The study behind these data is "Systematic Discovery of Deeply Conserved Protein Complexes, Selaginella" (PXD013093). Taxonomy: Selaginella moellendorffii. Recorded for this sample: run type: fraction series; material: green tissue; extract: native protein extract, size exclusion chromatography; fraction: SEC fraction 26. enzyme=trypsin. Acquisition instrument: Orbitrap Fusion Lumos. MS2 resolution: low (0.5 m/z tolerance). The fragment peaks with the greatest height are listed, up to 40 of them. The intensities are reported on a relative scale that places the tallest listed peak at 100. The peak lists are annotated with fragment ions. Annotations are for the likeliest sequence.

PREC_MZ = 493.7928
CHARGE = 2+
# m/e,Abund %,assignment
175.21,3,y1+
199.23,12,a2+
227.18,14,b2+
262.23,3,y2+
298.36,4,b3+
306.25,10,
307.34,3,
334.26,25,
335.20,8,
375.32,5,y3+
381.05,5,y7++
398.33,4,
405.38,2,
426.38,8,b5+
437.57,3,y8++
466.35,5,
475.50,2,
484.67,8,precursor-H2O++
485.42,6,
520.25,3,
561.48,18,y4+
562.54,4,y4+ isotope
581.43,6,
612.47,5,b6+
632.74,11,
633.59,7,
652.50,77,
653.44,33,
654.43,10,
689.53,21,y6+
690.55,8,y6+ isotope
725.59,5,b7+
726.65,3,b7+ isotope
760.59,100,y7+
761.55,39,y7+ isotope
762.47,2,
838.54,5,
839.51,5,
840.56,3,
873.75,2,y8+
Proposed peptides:
  LLAGAWLSR (prob. 0.99)
Modifications: none | Formula: C46H75N13O11 | Explained intensity: 55% | Bonds covered: 7 of 8 | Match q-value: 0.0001 | Precursor neutral mass: 985.571 Da